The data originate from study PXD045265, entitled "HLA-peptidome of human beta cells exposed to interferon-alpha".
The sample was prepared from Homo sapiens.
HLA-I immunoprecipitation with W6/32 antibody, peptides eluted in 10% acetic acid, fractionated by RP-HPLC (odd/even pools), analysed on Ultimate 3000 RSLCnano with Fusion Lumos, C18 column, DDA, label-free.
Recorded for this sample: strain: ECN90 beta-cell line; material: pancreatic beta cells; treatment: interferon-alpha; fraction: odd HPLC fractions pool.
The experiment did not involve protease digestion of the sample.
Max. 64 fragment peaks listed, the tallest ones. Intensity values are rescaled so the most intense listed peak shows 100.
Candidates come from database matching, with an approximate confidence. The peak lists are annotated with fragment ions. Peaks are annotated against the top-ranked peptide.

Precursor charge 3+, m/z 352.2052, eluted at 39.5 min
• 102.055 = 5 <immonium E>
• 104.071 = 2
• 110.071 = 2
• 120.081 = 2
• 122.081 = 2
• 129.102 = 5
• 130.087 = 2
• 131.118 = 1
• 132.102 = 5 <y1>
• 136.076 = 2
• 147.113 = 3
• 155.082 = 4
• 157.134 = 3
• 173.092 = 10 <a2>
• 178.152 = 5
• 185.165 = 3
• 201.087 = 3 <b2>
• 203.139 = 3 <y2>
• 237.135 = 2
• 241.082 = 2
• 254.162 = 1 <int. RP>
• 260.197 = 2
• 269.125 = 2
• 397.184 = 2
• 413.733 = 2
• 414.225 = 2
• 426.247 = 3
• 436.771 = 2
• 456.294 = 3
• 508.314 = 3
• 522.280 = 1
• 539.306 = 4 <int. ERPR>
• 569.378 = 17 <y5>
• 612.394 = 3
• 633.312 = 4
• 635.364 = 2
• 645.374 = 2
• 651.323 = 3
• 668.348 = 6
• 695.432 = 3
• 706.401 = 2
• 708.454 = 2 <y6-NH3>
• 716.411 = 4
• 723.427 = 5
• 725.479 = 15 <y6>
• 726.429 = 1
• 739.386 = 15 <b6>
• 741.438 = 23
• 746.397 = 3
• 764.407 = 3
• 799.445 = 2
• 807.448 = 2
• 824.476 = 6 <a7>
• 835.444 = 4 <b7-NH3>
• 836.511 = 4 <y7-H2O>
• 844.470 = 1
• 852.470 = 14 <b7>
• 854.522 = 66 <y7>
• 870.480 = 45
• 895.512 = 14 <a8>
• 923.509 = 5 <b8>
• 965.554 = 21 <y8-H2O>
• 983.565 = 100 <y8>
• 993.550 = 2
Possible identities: {"AEERPRIAL": "99%"}
Calculated monoisotopic mass: 1053.5931 Da
Intensity explained: 64%
Cleavages seen: 7 of 8
Residues the ladder does not order: P5-R6